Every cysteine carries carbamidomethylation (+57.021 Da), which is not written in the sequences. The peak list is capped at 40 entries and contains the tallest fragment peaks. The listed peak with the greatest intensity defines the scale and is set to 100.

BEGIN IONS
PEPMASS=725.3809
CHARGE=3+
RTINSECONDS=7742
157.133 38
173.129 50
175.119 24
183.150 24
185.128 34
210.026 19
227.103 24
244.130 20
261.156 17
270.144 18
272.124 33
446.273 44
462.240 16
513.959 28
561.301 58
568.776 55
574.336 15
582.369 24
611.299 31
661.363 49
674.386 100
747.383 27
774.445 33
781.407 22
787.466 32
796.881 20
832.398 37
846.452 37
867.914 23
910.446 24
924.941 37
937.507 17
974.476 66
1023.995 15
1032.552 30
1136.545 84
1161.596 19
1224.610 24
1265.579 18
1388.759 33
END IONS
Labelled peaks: 674.39: y6; 561.30: y5; 446.27: y4; 272.12: b3; 1388.76: y12; 787.47: y7; 1224.61: b11; 175.12: y1; 244.13: a3; 1161.60: y10-NH3
Assignment: DGVIYTHPINNYILN[Deamidated]GITR
Match confidence: probable, 90%
PTMs: deamidation on N15
Precursor error: +1.9 ppm
Backbone bonds with an ion: 8 of 18
From protein: D-alanine aminotransferase (dat, P63511)
Protein positions: 189-207
Precursor neutral mass: 2173.121 Da
Residues the ladder does not order: D1-V3, I4-H7, P8-N11, G16-T18

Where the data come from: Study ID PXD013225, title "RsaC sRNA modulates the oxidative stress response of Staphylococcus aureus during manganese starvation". The sample originates from Staphylococcus aureus. Conditions of this sample: material: cytoplasmic proteins; method: label-free nanoLC-MS/MS. Protein cleavage by trypsin.